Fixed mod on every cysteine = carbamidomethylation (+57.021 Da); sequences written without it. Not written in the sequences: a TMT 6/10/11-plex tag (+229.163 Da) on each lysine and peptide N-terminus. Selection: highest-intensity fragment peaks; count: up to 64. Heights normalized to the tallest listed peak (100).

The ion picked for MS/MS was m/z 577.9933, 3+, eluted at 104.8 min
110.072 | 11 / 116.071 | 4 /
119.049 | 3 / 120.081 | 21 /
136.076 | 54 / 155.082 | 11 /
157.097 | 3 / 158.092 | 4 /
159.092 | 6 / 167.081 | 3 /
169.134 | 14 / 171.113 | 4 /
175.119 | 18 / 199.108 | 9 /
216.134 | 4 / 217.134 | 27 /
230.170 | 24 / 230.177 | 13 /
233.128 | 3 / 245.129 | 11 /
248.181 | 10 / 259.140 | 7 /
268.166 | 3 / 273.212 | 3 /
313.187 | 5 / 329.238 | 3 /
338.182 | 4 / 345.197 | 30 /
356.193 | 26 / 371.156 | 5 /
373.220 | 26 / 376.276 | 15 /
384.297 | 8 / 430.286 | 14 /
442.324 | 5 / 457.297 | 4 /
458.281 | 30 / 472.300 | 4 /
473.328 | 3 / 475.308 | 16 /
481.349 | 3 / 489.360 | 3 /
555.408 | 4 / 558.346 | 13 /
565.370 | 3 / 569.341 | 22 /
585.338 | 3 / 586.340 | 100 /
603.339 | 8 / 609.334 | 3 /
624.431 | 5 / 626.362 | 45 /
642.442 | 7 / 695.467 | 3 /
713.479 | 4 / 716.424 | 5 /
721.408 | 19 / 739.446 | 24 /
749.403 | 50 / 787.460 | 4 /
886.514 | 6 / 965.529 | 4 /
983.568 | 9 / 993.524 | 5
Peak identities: 175.119 (y1); 373.220 (y3); 569.341 (y5); 626.362 (y6); 739.446 (y7); 886.514 (y8); 983.568 (y9); 345.197 (b1); 458.281 (b2); 586.340 (b3); 749.403 (b4); 993.524 (b6); 158.092 (y1-NH3); 259.140 (y2-NH3); 356.193 (y3-NH3); 609.334 (y6-NH3); 430.286 (a2); 558.346 (a3); 721.408 (a4); 965.529 (a6); 155.082 (internal GP); 171.113 (internal LG); 199.108 (internal PT); 217.134 (internal PF-CO); 245.129 (internal PF); 268.166 (internal LGP); 120.081 (imm F); 136.076 (imm Y); 230.170 (whole tag)
Peptide: DIQYPFLGPVPTR [secure]
Chemical formula: C79[13C]4H127N18[15N]O21
Mass error: +1.3 ppm
Backbone bonds with an ion: 10 of 12
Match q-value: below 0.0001
Protein: N-alpha-acetyltransferase 25, NatB auxiliary subunit (NAA25, Q14CX7)
Location: 748-760
Organism: Homo sapiens
Measured neutral mass: 1730.958 Da
Order taken from the database: P9-V10, P11-T12

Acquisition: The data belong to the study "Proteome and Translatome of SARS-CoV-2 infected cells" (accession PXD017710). The sample under study is from Homo sapiens. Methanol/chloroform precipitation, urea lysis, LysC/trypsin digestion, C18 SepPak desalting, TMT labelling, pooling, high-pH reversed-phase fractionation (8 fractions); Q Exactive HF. Sample conditions: run type: fraction series; material: cells; fraction: 6. Proteolysis: trypsin. Mass spectrometer: Q Exactive HF. Fragmentation method: HCD.